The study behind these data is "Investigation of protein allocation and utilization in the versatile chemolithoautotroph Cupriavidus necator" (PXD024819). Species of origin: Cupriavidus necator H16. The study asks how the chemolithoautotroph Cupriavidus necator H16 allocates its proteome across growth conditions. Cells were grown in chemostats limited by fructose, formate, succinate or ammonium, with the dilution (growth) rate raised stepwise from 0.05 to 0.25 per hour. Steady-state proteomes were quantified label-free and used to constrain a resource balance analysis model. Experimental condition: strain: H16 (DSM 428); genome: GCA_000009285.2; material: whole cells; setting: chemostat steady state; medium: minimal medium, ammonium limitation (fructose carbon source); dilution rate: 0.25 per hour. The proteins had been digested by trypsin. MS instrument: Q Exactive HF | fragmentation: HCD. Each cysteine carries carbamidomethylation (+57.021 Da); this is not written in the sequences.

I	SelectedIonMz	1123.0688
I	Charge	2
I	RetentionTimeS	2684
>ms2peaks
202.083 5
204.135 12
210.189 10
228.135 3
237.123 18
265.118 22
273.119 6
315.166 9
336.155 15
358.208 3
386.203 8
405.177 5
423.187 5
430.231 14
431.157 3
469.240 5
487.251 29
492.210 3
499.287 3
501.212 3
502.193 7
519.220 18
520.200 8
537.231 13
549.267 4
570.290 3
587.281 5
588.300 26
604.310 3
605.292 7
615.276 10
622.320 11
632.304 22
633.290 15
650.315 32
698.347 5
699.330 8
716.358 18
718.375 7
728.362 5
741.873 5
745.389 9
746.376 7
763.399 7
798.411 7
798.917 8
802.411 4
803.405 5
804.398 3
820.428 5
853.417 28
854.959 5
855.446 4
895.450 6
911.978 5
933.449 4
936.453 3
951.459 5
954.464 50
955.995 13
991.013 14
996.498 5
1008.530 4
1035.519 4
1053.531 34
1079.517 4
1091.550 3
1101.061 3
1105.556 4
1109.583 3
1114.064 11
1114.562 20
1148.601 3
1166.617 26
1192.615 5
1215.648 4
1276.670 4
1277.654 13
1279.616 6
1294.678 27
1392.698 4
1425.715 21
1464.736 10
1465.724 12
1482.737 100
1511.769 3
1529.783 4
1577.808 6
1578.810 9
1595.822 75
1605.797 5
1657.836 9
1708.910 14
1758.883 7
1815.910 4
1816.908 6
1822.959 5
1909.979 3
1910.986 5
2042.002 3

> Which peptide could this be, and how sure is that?
TYASNILGMQLVTHQTGPEGK
Probability: 0.99

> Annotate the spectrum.
y2 at 204.135, y4 at 430.231, y5 at 487.251, y6 at 588.300, y7 at 716.358, y8 at 853.417, y9 at 954.464, y10 at 1053.531, y11 at 1166.617, y12 at 1294.678, y13 at 1425.715, y14 at 1482.737, y14++ at 741.873, y15 at 1595.822, y15++ at 798.411, y16 at 1708.910, y16++ at 854.959, y17 at 1822.959, y17++ at 911.978, y18 at 1909.979, y19++ at 991.013, b2 at 265.118, b3 at 336.155, b4 at 423.187, b5 at 537.231, b6 at 650.315, b7 at 763.399, b8 at 820.428, b9 at 951.459, b10 at 1079.517, b11 at 1192.615, b14 at 1529.783, b15 at 1657.836, b16 at 1758.883, b17 at 1815.910, b19 at 2042.002, y3-H2O at 315.166, y5-H2O at 469.240, y6-H2O at 570.290, y7-H2O at 698.347, y7-NH3 at 699.330, y9-H2O at 936.453, y10-H2O at 1035.519, y11-H2O at 1148.601, y12-H2O at 1276.670, y12-NH3 at 1277.654, y14-H2O at 1464.736, y14-NH3 at 1465.724, y15-H2O at 1577.808, b4-H2O at 405.177, b5-H2O at 519.220, b5-NH3 at 520.200, b6-H2O at 632.304, b6-NH3 at 633.290, b7-H2O at 745.389, b7-NH3 at 746.376, b8-H2O at 802.411, b9-H2O at 933.449, b14-H2O at 1511.769, a2 at 237.123, a6 at 622.320, prec-H2O++ at 1114.064, prec-NH3++ at 1114.562, int SN at 202.083, int NI at 228.135, int ASN at 273.119, int ASNI at 386.203, y15++ iso1 at 798.917, y15-H2O iso1 at 1578.810, b17 iso1 at 1816.908, y18 iso1 at 1910.986